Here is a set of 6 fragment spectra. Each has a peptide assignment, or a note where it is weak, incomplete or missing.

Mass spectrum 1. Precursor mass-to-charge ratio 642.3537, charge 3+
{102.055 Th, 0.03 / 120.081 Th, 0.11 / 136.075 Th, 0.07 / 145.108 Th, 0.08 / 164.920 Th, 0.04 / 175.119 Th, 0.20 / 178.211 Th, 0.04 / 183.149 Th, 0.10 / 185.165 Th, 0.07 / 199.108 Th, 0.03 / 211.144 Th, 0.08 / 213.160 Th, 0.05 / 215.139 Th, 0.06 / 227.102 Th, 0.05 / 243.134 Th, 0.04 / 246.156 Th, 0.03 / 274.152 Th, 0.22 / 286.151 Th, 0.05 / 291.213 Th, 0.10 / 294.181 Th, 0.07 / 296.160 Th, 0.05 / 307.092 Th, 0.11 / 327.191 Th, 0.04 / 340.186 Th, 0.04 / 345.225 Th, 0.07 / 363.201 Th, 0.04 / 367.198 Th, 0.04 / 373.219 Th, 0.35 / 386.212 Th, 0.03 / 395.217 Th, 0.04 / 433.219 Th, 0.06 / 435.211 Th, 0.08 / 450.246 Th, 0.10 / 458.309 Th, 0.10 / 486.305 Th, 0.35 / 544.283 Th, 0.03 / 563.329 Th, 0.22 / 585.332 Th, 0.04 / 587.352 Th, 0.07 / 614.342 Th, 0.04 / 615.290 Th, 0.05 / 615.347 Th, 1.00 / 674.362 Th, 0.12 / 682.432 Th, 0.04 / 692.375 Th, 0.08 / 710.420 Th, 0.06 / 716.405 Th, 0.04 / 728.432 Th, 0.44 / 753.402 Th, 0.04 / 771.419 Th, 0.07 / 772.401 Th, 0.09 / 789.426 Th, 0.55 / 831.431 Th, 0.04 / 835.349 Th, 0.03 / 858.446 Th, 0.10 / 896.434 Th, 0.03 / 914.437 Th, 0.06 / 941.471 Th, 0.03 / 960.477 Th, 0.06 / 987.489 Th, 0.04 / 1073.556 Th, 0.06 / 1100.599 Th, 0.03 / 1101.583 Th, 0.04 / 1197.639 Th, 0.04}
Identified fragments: {"175.119": "y_1", "450.246": "y_3", "563.329": "y_4", "692.375": "y_5", "789.426": "y_6", "395.217": "y_6 2+", "987.489": "y_8", "274.152": "b_1", "373.219": "b_2", "486.305": "b_3", "615.347": "b_4", "728.432": "b_5", "286.151": "y_2-NH3", "433.219": "y_3-NH3", "674.362": "y_5-H2O", "771.419": "y_6-H2O", "772.401": "y_6-NH3", "386.212": "y_6-H2O 2+", "435.211": "y_7-NH3 2+", "710.420": "b_5-H2O", "246.156": "a_1", "345.225": "a_2", "458.309": "a_3", "587.352": "a_4", "183.149": "int LP-CO", "185.165": "int VI-CO", "199.108": "int PE-CO", "211.144": "int LP", "213.160": "int VI", "215.139": "int LT", "227.102": "int PE", "243.134": "int IE", "340.186": "int ELP", "102.055": "Imm-E", "120.081": "Imm-F", "145.108": "tag ion"}
Peptide: (itraq4)-EVIELPLTN(-nh3)PELFQR (0.70)
Observed mass: 1924.039 Da

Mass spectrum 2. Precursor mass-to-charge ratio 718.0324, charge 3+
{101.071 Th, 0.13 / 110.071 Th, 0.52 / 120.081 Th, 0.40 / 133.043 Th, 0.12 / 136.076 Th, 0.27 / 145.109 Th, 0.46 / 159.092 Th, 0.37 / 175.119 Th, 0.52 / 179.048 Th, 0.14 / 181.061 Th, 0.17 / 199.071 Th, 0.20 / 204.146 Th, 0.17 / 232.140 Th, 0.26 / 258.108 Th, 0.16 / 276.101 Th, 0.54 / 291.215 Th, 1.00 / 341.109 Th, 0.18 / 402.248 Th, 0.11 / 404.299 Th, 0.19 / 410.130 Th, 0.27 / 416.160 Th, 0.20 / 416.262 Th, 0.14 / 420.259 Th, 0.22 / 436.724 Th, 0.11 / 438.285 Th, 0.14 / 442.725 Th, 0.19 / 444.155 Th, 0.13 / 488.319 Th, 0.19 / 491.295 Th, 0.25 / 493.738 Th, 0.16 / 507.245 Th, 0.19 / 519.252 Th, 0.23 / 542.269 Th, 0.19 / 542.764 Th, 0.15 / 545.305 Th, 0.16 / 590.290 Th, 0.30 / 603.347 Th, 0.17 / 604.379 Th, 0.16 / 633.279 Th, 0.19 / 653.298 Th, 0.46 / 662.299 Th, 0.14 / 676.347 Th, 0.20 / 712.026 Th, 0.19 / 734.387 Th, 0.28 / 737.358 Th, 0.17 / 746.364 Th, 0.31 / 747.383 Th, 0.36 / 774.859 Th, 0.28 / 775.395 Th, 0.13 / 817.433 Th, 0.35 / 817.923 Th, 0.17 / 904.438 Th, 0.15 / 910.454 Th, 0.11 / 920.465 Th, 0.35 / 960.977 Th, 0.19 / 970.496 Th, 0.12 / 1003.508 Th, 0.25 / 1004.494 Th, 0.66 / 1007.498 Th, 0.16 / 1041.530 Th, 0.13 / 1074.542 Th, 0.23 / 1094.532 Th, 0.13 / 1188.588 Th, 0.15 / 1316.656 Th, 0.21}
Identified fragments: {"291.215": "y_1", "420.259": "y_2", "491.295": "y_3", "604.379": "y_4", "970.496": "y_7", "1041.530": "y_8", "1188.588": "y_9", "1316.656": "y_10", "910.454": "y_15 2+", "960.977": "y_16 2+", "232.140": "b_1", "519.252": "b_4", "590.290": "b_5", "737.358": "b_6", "402.248": "y_2-H2O", "1094.532": "b_9-NH3", "204.146": "a_1", "712.026": "precursor-H2O 3+", "258.108": "int GEA", "101.071": "Imm-Q", "120.081": "Imm-F", "145.109": "tag ion"}
Peptide: (itraq4)-STGEAFVQFASQEIAEK(itraq4) plus a sodium ion in place of a proton (+21.982 Da), site not determined (0.90)
Observed mass: 2151.075 Da

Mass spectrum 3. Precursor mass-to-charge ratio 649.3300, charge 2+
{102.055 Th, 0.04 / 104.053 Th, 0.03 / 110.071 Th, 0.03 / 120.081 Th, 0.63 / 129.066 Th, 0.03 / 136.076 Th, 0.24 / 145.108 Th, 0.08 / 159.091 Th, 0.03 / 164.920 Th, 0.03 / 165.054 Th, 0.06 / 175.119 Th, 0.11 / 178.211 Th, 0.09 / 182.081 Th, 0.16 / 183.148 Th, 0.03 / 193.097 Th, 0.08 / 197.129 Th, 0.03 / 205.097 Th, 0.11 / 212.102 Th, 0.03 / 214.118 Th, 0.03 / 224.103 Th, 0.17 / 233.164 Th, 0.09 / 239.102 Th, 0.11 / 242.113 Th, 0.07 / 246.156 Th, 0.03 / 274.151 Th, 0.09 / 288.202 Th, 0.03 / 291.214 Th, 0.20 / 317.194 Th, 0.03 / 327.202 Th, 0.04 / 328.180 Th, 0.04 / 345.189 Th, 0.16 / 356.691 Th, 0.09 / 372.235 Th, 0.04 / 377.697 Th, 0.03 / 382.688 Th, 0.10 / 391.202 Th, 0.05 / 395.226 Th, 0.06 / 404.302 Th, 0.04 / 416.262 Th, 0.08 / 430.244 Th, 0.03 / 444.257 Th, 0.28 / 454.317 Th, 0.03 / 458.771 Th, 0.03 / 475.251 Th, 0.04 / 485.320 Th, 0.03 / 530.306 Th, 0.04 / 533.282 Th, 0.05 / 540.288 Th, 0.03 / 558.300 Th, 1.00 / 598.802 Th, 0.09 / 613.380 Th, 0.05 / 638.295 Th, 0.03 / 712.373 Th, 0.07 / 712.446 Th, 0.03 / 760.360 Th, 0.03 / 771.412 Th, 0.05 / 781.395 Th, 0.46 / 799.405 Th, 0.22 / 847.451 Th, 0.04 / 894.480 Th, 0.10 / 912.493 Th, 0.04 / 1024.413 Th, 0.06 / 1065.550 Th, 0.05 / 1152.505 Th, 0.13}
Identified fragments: {"182.081": "y_1", "239.102": "y_2", "274.151": "b_1", "345.189": "b_2", "444.257": "b_3", "558.300": "b_4", "712.373": "b_6", "799.405": "b_7", "912.493": "b_8", "540.288": "b_4-H2O", "781.395": "b_7-H2O", "894.480": "b_8-H2O", "246.156": "a_1", "317.194": "a_2", "416.262": "a_3", "530.306": "a_4", "771.412": "a_7", "205.097": "int FG", "212.102": "int NP", "214.118": "int VN", "224.103": "int PGS-H2O", "242.113": "int PGS", "102.055": "Imm-E", "120.081": "Imm-F", "136.076": "Imm-Y", "145.108": "tag ion"}
Peptide: (itraq4)-EAVNPGSLFGY (0.99)
Formula: C57[13C]3H88N13[15N]O18 | Observed mass: 1296.645 Da | Stretches of unproven order: P5-G6

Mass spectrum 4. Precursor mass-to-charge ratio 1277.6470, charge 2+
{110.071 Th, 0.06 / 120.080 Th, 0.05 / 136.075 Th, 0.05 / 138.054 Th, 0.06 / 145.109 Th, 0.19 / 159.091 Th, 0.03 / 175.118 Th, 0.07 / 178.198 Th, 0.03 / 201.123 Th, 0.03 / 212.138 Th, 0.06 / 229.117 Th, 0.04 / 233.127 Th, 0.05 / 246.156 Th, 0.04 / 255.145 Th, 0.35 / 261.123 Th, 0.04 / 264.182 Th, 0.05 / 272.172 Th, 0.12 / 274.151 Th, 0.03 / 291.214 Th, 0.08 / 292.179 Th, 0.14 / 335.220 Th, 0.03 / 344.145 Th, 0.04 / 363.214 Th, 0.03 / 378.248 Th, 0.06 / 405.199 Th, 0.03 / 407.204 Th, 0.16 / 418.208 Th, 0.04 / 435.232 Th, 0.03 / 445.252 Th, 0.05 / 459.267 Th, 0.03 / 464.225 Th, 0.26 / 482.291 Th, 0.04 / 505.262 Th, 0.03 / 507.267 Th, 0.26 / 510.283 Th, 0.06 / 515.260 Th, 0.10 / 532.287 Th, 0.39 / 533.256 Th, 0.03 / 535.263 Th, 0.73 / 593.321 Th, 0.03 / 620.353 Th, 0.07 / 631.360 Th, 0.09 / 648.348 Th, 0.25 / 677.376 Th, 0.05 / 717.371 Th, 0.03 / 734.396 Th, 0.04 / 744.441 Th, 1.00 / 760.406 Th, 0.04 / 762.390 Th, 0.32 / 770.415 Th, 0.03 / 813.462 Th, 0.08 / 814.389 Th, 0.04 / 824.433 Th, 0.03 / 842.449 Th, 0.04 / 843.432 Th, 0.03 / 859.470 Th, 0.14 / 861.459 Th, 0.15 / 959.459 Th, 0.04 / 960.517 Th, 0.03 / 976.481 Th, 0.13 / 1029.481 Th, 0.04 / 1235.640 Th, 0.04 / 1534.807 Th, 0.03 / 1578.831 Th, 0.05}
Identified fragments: {"175.118": "y_1", "272.172": "y_2", "435.232": "y_3", "532.287": "y_4", "631.360": "y_5", "744.441": "y_6", "859.470": "y_7", "960.517": "y_8", "1235.640": "y_10", "1578.831": "y_13", "292.179": "b_1", "407.204": "b_2", "464.225": "b_3", "535.263": "b_4", "648.348": "b_5", "762.390": "b_6", "861.459": "b_7", "976.481": "b_8", "255.145": "y_2-NH3", "418.208": "y_3-NH3", "515.260": "y_4-NH3", "842.449": "y_7-NH3", "959.459": "b_8-NH3", "264.182": "a_1", "507.267": "a_4", "620.353": "a_5", "734.396": "a_6", "201.123": "int DL-CO", "229.117": "int DL", "233.127": "int PY-CO", "261.123": "int PY", "120.080": "Imm-F", "136.075": "Imm-Y", "145.109": "tag ion"}
Peptide: (itraq4)-FDGALNVDLTEFQTN(deam)LVPYPR (0.99)
Formula: C114[13C]3H176N27[15N]O36 | Observed mass: 2553.279 Da | Stretches of unproven order: L9-E11, F12-Q13

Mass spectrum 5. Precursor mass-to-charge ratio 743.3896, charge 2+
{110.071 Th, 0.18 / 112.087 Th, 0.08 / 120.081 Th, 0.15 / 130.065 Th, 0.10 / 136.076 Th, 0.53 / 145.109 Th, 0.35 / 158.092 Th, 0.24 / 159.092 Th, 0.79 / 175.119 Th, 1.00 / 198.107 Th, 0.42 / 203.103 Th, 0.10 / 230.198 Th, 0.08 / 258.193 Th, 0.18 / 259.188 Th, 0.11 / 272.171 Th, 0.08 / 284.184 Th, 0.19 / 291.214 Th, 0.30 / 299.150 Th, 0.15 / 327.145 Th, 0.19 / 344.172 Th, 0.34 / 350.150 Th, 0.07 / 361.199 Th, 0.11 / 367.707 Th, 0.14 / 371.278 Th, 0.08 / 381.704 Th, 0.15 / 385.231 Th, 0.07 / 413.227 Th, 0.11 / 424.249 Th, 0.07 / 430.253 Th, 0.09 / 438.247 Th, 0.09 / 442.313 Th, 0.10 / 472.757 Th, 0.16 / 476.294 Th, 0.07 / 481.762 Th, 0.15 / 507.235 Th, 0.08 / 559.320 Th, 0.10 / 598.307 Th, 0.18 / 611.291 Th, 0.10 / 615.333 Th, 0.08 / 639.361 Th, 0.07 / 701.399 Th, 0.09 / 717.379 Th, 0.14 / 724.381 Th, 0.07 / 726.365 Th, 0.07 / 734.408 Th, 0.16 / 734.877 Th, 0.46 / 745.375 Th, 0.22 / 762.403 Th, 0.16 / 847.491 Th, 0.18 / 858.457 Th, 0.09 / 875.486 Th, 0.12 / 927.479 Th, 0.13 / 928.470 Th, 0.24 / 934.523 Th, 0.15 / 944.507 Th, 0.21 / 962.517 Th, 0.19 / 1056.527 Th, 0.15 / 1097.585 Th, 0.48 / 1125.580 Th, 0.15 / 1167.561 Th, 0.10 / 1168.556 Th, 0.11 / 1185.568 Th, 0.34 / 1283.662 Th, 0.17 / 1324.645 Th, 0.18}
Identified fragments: {"175.119": "y_1", "361.199": "y_2", "611.291": "y_4", "724.381": "y_5", "928.470": "y_7", "1056.527": "y_8", "1185.568": "y_9", "430.253": "b_2", "615.333": "b_4", "762.403": "b_5", "381.704": "b_5 2+", "875.486": "b_6", "438.247": "b_6 2+", "962.517": "b_7", "481.762": "b_7 2+", "1125.580": "b_8", "158.092": "y_1-NH3", "344.172": "y_2-NH3", "507.235": "y_3-NH3", "1167.561": "y_9-H2O", "413.227": "b_2-NH3", "598.307": "b_4-NH3", "745.375": "b_5-NH3", "858.457": "b_6-NH3", "944.507": "b_7-H2O", "472.757": "b_7-H2O 2+", "734.408": "a_5", "847.491": "a_6", "934.523": "a_7", "1097.585": "a_8", "734.877": "precursor-NH3 2+", "350.150": "int YW", "112.087": "Imm-R-NH3", "120.081": "Imm-F", "136.076": "Imm-Y", "159.092": "Imm-W", "145.109": "tag ion", "1168.556": "y_9-H2O 13C"}
Peptide: (itraq4)-REQGFLSYWR (0.99)
Formula: C66[13C]3H100N19[15N]O17 | Observed mass: 1484.765 Da | Stretches of unproven order: none

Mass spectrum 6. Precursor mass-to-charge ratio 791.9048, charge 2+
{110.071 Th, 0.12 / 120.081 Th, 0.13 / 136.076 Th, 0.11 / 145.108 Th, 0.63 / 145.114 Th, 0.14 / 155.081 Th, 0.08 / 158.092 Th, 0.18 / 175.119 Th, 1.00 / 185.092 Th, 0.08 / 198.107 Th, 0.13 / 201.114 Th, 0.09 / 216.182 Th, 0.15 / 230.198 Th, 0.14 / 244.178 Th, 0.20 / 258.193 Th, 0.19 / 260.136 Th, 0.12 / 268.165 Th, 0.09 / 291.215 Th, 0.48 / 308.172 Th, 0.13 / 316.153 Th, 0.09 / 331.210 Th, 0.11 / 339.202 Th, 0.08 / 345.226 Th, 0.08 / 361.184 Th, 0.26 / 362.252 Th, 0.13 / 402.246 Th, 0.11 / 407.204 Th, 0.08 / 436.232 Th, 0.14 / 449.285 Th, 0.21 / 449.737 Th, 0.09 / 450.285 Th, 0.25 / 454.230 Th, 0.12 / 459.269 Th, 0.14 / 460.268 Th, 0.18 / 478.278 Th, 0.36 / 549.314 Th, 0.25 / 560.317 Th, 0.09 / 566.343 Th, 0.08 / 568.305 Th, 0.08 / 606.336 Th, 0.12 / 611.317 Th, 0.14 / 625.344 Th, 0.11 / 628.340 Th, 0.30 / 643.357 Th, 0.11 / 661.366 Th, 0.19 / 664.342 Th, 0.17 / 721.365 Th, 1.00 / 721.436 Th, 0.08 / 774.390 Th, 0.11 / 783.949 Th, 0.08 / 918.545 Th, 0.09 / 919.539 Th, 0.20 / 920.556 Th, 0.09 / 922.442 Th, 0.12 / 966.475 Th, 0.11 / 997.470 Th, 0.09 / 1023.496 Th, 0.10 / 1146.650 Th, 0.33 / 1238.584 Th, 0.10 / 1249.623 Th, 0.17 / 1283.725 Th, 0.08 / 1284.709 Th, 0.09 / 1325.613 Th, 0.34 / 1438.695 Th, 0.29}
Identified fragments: {"175.119": "y_1", "361.184": "y_3", "628.340": "y_6", "922.442": "y_8", "1023.496": "y_9", "1238.584": "y_12", "1325.613": "y_13", "258.193": "b_1", "345.226": "b_2", "402.246": "b_3", "459.269": "b_4", "560.317": "b_5", "661.366": "b_6", "158.092": "y_1-NH3", "611.317": "y_6-NH3", "643.357": "b_6-H2O", "774.390": "b_7-H2O", "230.198": "a_1", "268.165": "int PGI", "339.202": "int PGIA", "454.230": "int PGIAD", "136.076": "Imm-Y", "145.108": "tag ion"}
Peptide: (itraq4)-LSGGTTMYPGIADR (0.50); or (itraq4)-LSGGTTMYPGLADR (0.50)
These differ only by I and L, which have the same mass.
Observed mass: 1581.795 Da

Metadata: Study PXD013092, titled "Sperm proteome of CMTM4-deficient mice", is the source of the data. The sample under study is from Mus musculus. Experimental condition: material: sperm; itraq mix: Cmtm4 knockout and wild type. The sample was digested using trypsin. Instrument of acquisition: Q Exactive.